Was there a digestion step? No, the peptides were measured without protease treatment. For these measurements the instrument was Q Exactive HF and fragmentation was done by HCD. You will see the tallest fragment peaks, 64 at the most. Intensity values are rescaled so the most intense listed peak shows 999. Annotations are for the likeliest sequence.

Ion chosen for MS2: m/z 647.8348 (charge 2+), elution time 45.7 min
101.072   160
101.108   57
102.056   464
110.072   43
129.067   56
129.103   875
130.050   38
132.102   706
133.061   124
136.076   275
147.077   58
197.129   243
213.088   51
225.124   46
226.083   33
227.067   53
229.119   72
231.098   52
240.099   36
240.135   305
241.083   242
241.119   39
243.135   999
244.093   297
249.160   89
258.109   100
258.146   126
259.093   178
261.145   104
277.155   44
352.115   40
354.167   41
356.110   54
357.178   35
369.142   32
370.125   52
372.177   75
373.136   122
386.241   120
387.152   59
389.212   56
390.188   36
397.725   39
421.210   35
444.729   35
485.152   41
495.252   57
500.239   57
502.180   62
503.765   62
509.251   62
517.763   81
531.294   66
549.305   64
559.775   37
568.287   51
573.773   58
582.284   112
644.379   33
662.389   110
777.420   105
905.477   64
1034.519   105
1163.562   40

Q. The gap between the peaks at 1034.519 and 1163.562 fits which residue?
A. The peaks are 129.043 apart, matching glutamate (E) with residue mass 129.043.

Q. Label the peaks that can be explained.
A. 132.102 (y1 +L); 261.145 (y2 +E); 390.188 (y3 +E); 258.146 (b2 +KE); 386.241 (b3 +K); 549.305 (b4 +Y); 662.389 (b5 +I); 777.420 (b6 +D); 389.212 (b6(2+)); 905.477 (b7 +Q); 1034.519 (b8 +E); 517.763 (b8(2+)); 1163.562 (b9 +E); 582.284 (b9(2+)); 243.135 (y2-18); 372.177 (y3-18); 500.239 (y4-18); 240.135 (b2-18); 241.119 (b2-17); 531.294 (b4-18); 644.379 (b5-18); 444.729 (b7-17(2+)); 509.251 (b8-17(2+)); 573.773 (b9-17(2+)); 101.108 (a1); 229.119 (int. ID); 231.098 (int. EE-28); 240.099 (int. QE-18); 241.083 (int. EE-18); 244.093 (int. DQ); 249.160 (int. YI-28); 258.109 (int. QE); 259.093 (int. EE); 277.155 (int. YI); 357.178 (int. IDQ); 369.142 (int. QEE-18); 373.136 (int. DQE); 387.152 (int. QEE); 421.210 (int. EKY); 502.180 (int. DQEE); 101.072 (immonium Q); 102.056 (immonium E); 136.076 (immonium Y)

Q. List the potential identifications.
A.
  KEKYIDQEEL - 0.99

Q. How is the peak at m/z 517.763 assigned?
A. m/z 517.763, ion b8(2+), the first 8 residues (KEKYIDQE), charge 2+.

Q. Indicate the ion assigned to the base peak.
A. The ion y2-18 accounts for m/z 243.135: the last 2 residues (EL), charge 1+ after loss of water.

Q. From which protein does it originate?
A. Heat shock protein HSP 90-alpha A2 (HSP90AA2P, Q14568), residues 280 to 289 (not unique: other genes encoding it, 3).

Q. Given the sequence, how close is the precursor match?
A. Referenced to the computed m/z of 647.8299, the error is +7.6 ppm.